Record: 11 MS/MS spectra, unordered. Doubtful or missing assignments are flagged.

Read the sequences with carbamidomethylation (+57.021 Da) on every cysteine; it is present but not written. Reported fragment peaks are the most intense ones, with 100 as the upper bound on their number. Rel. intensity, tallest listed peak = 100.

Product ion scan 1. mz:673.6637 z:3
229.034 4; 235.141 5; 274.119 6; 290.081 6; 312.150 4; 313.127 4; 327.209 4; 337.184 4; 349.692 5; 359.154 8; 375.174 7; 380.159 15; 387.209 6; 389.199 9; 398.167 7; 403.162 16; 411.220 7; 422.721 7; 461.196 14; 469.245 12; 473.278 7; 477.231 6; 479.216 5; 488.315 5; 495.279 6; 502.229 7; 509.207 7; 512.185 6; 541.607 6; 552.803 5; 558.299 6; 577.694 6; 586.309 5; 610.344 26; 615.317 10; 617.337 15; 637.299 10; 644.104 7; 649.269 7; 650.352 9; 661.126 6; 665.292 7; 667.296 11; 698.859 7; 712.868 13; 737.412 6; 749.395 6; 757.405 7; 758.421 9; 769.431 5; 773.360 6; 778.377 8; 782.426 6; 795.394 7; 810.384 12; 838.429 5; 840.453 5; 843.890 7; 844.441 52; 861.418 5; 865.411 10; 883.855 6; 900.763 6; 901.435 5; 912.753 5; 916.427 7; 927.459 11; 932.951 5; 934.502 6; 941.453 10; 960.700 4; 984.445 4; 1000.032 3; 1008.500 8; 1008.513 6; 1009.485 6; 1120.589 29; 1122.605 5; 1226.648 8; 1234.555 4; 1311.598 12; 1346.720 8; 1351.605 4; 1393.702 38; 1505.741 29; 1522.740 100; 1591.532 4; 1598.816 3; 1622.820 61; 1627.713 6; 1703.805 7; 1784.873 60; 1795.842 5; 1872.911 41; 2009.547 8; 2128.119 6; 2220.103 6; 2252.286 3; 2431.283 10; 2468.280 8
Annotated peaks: y4 (473.278), y5 +H (610.344), y6 +F (757.405), y7 +S (844.441), y7^2 (422.721), y9 +LY (1120.589), y10^2 +L (617.337), y11 +C (1393.702), y12 +E (1522.740), y14 +YV (1784.873), b3 +FSY (398.167), y3-H2O (327.209), y12-NH3 (1505.741), y15-H2O^2 (927.459), b3-H2O (380.159), int. ECL (403.162), int. VECL (502.229)
Best match: FSYVECLLYSFHQLGR
ID confidence: 99%
Precursor mass error: -1.4 ppm; Intensity explained: 40%; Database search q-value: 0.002; From protein: Apoptosis inhibitor 5 (Api5, O35841); Protein's organism: Mus musculus

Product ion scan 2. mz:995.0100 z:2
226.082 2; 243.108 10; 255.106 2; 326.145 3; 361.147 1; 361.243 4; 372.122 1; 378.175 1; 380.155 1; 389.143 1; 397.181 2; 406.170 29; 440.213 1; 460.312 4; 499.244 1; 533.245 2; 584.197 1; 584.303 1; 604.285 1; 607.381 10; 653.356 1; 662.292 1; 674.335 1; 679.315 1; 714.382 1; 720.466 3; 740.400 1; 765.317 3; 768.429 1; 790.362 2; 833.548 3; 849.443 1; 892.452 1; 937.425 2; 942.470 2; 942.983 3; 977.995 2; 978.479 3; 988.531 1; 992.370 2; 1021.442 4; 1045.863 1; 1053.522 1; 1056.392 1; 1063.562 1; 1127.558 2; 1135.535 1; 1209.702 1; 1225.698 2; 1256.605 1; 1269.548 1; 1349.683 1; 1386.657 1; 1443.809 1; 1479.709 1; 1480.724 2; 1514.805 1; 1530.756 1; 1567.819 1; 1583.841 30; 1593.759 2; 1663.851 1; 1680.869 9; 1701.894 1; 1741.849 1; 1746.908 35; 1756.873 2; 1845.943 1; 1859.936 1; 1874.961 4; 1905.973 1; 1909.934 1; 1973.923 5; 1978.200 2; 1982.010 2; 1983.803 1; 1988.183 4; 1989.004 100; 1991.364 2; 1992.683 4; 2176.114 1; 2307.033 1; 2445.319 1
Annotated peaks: y3 +LTK (361.243), y4 +V (460.312), y5 +F (607.381), y6 +I (720.466), y7 +L (833.548), y13 (1583.841), y14 +Y (1746.908), y15 +Q (1874.961), b2 +NQ (243.108), b3 +Y (406.170), b6 +PDF (765.317), b10 (1269.548), b14 (1741.849), b2-NH3 (226.082), b3-NH3 (389.143), a3 (378.175), precursor (1989.004)
Best match: NQYPDFNNYLIFVLTK
ID confidence: 99%
Precursor mass error: +0.5 ppm; Intensity explained: 67%; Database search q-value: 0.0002; From protein: Transportin-1 (Tnpo1, Q8BFY9); Protein's organism: Mus musculus

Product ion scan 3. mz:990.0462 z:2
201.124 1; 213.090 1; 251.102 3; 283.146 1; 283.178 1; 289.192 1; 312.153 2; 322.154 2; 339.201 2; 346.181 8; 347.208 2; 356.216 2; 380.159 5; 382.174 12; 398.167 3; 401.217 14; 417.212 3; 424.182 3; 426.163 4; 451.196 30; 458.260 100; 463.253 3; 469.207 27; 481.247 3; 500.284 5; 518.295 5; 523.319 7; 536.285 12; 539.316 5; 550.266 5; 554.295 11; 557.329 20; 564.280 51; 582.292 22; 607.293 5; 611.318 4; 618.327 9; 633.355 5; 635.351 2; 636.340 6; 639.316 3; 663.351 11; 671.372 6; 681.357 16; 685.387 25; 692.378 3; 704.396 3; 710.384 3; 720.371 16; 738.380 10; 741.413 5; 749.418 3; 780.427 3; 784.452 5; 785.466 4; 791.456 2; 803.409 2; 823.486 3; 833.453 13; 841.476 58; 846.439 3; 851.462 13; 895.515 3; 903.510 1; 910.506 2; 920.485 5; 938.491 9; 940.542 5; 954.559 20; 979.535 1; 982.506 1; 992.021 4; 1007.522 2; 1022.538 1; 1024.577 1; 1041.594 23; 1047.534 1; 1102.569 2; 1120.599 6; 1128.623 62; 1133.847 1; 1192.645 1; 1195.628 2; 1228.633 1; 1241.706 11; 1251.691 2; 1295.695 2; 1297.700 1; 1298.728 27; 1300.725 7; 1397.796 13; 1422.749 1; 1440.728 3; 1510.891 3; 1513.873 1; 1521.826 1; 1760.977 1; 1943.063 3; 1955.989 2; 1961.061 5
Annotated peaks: y4 (458.260), y5 +V (557.329), y6 +Q (685.387), y7 +V (784.452), y8 +G (841.476), y9 +L (954.559), y10 +S (1041.594), y11 +S (1128.623), y12 +L (1241.706), y13 +G (1298.728), y14 +V (1397.796), y15 +I (1510.891), y17 +YS (1760.977), b3 +AFY (382.174), b4 +S (469.207), b5 +I (582.292), b6 +V (681.357), b7 +G (738.380), b8 +L (851.462), b9 +S (938.491), b12 +SLG (1195.628), b14 +VQ (1422.749), b15 +V (1521.826), y5-H2O (539.316), b4-H2O (451.196), b5-H2O (564.280), b6-H2O (663.351), b7-H2O (720.371), b8-H2O (833.453), b9-H2O (920.485), b10-H2O (1007.522), b11-H2O (1120.599), a5 (554.295), a7 (710.384), a9 (910.506), int. SI (201.124), int. YS (251.102), int. VPD (312.153), int. FYS-H2O (380.159), int. FYS (398.167), int. YSIV (463.253)
Best match: AFYSIVGLSSLGVQVPDVK
ID confidence: 99%
Precursor mass error: +0.2 ppm; Intensity explained: 76%; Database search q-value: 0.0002; From protein: Dolichyl-diphosphooligosaccharide--protein glycosyltransferase subunit 2 (Rpn2, Q9DBG6); Protein's organism: Mus musculus

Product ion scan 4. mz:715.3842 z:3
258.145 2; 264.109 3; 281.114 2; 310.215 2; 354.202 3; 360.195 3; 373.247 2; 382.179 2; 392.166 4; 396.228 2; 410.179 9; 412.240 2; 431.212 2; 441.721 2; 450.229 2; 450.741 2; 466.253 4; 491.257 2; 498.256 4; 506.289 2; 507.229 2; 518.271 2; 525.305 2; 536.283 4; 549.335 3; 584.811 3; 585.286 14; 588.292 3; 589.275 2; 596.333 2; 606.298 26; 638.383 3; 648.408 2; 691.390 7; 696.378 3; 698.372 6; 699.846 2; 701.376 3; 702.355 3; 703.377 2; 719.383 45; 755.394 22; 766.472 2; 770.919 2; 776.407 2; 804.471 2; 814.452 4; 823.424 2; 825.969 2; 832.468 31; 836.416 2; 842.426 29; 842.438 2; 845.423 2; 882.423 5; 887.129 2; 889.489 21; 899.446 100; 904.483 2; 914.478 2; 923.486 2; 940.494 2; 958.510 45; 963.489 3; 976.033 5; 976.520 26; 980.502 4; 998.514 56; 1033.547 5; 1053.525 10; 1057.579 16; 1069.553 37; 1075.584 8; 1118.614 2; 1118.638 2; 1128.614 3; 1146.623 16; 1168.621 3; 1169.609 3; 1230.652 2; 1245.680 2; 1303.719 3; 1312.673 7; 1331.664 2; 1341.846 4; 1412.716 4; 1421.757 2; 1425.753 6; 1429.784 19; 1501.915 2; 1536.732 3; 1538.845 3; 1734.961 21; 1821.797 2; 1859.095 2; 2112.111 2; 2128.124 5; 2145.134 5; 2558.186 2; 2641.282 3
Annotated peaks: y3 +WHR (498.256), y4 +S (585.286), y5 +L (698.372), y6 +G (755.394), y7 +S (842.426), y8 +G (899.446), y8^2 (450.229), y9 +V (998.514), y10 +A (1069.553), y11 +V (1168.621), y11^2 (584.811), y13 +GS (1312.673), y14 +I (1425.753), y15 +L (1538.845), y17 +PV (1734.961), y20^3 +HSQ (696.378), b4 (410.179), b5 +P (507.229), b6 +V (606.298), b7 +L (719.383), b7^2 (360.195), b8 +I (832.468), b9 +G (889.489), b10 +S (976.520), b11 +V (1075.584), b12 +A (1146.623), y8-NH3 (882.423), y9-H2O (980.502), b3-H2O (264.109), b4-H2O (392.166), b6-H2O (588.292), b6-NH3 (589.275), b7-H2O (701.376), b7-NH3 (702.355), b8-H2O (814.452), b10-H2O (958.510), b11-H2O (1057.579), b12-H2O (1128.614), a7 (691.390), a8 (804.471), int. IGS (258.145)
Best match: GHSQPVLIGSVAVGSGLSWHR
ID confidence: 98%
Precursor mass error: +1.0 ppm; Intensity explained: 78%; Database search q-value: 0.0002; From protein: Nucleoporin Nup37 (Nup37, Q9CWU9); Protein's organism: Mus musculus

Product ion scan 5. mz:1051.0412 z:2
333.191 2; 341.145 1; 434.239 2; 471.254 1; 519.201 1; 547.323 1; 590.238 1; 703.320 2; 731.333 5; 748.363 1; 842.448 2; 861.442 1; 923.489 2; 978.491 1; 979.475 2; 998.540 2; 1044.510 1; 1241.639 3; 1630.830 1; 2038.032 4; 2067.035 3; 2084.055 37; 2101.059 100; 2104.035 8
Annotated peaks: y2 +WK (333.191), y3 +T (434.239), y4 +L (547.323), y7 +SHA (842.448), y9 +GV (998.540), y14 (1630.830), b4 (471.254), b6 +NY (748.363), b7 +I (861.442), y17-NH3^2 (978.491), b3-NH3 (341.145), b6-NH3 (731.333)
Best match: QQTLNYINQGVSHALTWK
ID confidence: 90%
Precursor mass error: -3.5 ppm; Intensity explained: 11%; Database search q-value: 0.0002; From protein: Importin-7 (Ipo7, Q9EPL8); Protein's organism: Mus musculus

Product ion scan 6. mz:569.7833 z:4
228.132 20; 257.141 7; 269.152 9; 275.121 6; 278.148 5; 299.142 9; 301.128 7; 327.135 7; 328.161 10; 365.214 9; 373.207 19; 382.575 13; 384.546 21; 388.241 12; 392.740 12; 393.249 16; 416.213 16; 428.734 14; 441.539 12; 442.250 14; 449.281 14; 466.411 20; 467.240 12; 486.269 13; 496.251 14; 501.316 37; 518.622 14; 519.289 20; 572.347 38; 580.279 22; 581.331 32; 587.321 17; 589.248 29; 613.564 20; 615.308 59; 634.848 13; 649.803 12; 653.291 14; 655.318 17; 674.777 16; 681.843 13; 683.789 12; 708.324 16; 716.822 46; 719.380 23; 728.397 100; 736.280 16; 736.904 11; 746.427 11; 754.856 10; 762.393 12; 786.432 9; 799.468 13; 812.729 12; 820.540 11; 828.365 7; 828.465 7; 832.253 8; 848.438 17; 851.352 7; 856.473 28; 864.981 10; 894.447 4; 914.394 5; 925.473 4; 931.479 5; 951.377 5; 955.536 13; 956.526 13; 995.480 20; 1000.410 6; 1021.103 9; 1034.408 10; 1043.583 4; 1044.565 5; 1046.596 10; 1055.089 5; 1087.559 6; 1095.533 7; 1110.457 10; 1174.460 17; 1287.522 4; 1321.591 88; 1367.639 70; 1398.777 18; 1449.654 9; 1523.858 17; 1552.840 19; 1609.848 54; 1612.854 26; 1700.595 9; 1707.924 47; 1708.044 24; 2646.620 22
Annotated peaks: y7 (848.438), y8 +M(+15.99) (995.480), y10 +YY (1321.591), y11 +Q (1449.654), b5 (486.269), b6 +E (615.308), b7 +L (728.397), b9 +VQ (955.536), y7-NH3^2 (416.213), y11-NH3^2 (716.822), a6 (587.321)
Best match: FAT(-18.01)LAELVQYYM(+15.99)EHHGQLK
ID confidence: 30%
Could also be: FATLAE(-18.01)LVQYYM(+15.99)EHHGQLK - 5%; other - 65%

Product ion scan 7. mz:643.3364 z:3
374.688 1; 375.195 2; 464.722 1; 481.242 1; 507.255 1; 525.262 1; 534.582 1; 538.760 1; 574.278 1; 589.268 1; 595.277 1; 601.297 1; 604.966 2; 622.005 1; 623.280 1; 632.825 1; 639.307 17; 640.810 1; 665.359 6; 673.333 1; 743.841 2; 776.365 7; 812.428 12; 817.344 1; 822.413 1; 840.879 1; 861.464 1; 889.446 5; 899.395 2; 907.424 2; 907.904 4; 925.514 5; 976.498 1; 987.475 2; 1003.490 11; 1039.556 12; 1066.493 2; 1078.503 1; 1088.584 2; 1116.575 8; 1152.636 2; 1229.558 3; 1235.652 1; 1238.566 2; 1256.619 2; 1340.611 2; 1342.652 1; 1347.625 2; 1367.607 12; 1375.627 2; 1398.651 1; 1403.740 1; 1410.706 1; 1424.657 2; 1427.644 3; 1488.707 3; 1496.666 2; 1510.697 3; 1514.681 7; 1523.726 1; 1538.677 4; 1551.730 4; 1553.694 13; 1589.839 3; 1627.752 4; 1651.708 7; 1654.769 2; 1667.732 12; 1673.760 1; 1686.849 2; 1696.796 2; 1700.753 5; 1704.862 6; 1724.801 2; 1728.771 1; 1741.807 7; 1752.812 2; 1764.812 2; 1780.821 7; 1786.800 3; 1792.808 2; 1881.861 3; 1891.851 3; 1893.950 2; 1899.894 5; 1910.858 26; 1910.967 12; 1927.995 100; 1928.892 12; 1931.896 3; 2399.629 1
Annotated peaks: y5 (665.359), y6 +F (812.428), y7 +L (925.514), y8 +N (1039.556), y9 +I (1152.636), y11 +NH (1403.740), y13 +SV (1589.839), y14 +D(-18.01) (1686.849), b5 (525.262), b6 +N (639.307), b7 +H (776.365), b8 +I (889.446), b9 +N (1003.490), b10 +L (1116.575), b12 +FF (1410.706), b5-H2O (507.255), a10 (1088.584), precursor (1927.995)
Best match: QID(-18.01)SVNHINLFFTELR
ID confidence: 55%
Could also be: QIDS(-18.01)VNHINLFFTELR - 30%; other - 15%
From protein: Elongator complex protein 1 (Elp1, Q7TT37); Protein's organism: Mus musculus

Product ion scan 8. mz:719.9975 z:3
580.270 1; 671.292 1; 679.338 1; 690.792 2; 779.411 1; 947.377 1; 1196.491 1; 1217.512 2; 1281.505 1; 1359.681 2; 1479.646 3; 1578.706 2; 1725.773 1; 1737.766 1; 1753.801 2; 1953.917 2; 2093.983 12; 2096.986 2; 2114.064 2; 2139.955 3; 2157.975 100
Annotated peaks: y5 (580.270), y6 +V (679.338), y13 (1359.681), y16 +NLE(+37.95) (1753.801), y18 +SL (1953.917), b12 (1281.505), b14 +VV (1479.646), b15 +V (1578.706), b16 +F (1725.773), b9-CH4SO (947.377), b12-CH4SO (1217.512), precursor (2157.975)
Best match: GM(+15.99)SLNLEPDNVGVVVFGNDK, carrying a calcium ion in place of two protons (+37.947 Da) at an undetermined site
ID confidence: 40%
Could also be: other - 60%

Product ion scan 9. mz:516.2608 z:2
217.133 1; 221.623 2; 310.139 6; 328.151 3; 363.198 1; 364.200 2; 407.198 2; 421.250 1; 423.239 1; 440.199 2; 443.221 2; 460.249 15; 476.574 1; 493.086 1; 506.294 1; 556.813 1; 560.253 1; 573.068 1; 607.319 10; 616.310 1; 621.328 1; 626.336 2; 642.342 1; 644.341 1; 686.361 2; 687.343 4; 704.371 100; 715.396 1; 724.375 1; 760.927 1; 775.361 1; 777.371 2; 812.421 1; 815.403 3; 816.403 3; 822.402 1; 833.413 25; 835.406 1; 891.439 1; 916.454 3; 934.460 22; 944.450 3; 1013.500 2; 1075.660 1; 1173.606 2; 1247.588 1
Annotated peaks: y3 +TSR (363.198), y4 +P (460.249), y5 +F (607.319), y6 +P (704.371), y7 +E (833.413), y8 +T (934.460), b3 +PTE (328.151), y4-NH3 (443.221), y4-H2O^2 (221.623), y6-H2O (686.361), y6-NH3 (687.343), y7-H2O (815.403), y8-H2O (916.454), b3-H2O (310.139)
Best match: PTEPFPTSR
ID confidence: 99%
Precursor mass error: -1.3 ppm; Intensity explained: 80%; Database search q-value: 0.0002; From protein: RNA helicase aquarius (Aqr, Q8CFQ3); Protein's organism: Mus musculus

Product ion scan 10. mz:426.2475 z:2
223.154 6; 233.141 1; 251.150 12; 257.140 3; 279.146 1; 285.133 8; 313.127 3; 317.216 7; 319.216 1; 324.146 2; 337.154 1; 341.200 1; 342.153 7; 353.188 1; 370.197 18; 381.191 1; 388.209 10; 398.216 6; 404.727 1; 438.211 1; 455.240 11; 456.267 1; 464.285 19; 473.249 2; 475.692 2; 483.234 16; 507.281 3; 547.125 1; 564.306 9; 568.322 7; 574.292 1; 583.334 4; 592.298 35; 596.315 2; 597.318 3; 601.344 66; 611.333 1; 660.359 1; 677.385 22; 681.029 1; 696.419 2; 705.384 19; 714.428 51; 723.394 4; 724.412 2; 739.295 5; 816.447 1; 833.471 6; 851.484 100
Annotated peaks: y3 +GLK (317.216), y4 +F (464.285), y5 +H (601.344), y6 +L (714.428), b2 +HL (251.150), b3 +H (388.209), b5 +FG (592.298), b6 +L (705.384), b2-H2O (233.141), b3-H2O (370.197), b5-H2O (574.292), a2 (223.154), a5 (564.306), a6 (677.385), precursor (851.484), int. HF-CO (257.140), int. HF (285.133), int. HFG (342.153), int. LHF (398.216), int. LHFG (455.240)
Best match: HLHFGLK
ID confidence: 99%
Precursor mass error: -1.1 ppm; Intensity explained: 84%; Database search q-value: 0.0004; From protein: Lysine--tRNA ligase (Kars1, Q99MN1); Protein's organism: Mus musculus

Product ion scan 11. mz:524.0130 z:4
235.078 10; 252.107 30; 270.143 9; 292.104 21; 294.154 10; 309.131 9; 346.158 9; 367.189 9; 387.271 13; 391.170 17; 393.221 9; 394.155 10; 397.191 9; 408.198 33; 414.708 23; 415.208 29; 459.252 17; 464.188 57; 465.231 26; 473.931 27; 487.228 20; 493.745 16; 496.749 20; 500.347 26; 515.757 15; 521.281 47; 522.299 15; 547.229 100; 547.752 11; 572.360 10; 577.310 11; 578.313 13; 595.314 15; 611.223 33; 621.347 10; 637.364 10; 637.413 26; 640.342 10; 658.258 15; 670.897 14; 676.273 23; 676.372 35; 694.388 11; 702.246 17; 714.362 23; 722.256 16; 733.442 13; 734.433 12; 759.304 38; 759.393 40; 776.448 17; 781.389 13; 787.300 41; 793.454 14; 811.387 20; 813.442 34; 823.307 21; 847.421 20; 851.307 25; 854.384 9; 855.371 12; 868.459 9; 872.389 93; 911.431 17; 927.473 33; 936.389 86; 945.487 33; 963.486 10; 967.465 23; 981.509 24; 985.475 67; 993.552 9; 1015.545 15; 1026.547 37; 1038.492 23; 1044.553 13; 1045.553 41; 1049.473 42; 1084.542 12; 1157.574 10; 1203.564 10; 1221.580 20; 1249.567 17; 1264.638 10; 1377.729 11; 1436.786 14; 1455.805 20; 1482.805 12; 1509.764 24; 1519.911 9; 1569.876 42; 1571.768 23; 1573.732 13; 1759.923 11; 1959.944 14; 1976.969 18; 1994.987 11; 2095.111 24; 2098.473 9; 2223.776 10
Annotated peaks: y3 +CER (464.188), y4 +M(+15.99) (611.223), y5 +E(-18.01) (722.256), y6 +T (823.307), y7 +L (936.389), y8 +L (1049.473), b2 +NH (252.107), b3 +G (309.131), b4 +V (408.198), b5 +L (521.281), b7 +HT (759.393), b9 +SV (945.487), b10 +V (1044.553), b14 (1482.805), y4-CH4SO (547.229), y5-CH4SO (658.258), y6-CH4SO (759.304), y7-CH4SO (872.389), y8-CH4SO (985.475), y9-CH4SO (1084.542), b2-NH3 (235.078), b3-NH3 (292.104), b4-NH3 (391.170), b8-H2O^2 (414.708), b9-H2O (927.473), b10-H2O (1026.547), int. HGV (294.154)
Best match: NHGVLHTSVVLLTE(-18.01)M(+15.99)CER
ID confidence: 50%
Could also be: NHGVLHTSVVLLT(-18.01)EM(+15.99)CER - 40%
From protein: AP-1 complex subunit gamma-1 (Ap1g1, P22892); Protein's organism: Mus musculus

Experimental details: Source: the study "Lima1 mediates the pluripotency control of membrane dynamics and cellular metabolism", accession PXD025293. The sample analysed here came from Mus musculus. The proteins underwent trypsin digestion. Acquisition was done on timsTOF Pro. These are deconvoluted peaks, so an ion of higher charge, the precursor included, can appear at its 1+ m/z.